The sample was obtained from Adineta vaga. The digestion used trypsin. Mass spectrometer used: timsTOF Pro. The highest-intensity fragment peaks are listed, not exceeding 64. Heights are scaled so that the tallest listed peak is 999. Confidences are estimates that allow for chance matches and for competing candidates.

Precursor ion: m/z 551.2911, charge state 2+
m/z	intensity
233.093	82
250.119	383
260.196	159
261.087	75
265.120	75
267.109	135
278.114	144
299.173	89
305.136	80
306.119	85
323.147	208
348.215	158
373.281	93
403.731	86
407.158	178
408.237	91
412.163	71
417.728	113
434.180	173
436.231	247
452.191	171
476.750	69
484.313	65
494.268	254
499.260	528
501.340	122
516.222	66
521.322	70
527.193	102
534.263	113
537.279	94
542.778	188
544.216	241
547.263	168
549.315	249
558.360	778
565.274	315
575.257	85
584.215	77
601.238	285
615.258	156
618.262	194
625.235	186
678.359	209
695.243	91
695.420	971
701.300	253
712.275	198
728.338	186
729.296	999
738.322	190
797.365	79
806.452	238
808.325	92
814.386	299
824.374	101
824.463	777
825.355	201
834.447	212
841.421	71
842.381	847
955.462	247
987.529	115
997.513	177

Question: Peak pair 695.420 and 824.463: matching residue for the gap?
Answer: Between the peaks lies a gap of 129.043, matching glutamate (E), for which the residue mass is 129.043.

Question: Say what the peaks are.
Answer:
ion	m/z
b6	729.30
y6	695.42
b7	842.38
y5	558.36
y7	824.46
a2	250.12
a7	814.39
b5	601.24
y8^2	494.27
a6	701.30
internal HGQL	436.23
b8	955.46
b4	544.22
y7-H2O	806.45
internal HGQ	323.15
b7-NH3	825.36
b6-NH3	712.28
precursor-NH3^2	542.78
b3	407.16
internal EHGQ	452.19
y2	260.20
y6^2	348.22
b2	278.11
internal EH	267.11
y4	501.34
y8	987.53
b4-NH3	527.19
b7-H2O	824.37
y3	373.28
internal GQL	299.17
y7-H2O^2	403.73
b5-NH3	584.22
b2-NH3	261.09
a4	516.22
y4-NH3	484.31

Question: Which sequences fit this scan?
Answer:
- NYEHGQLIK [very strong]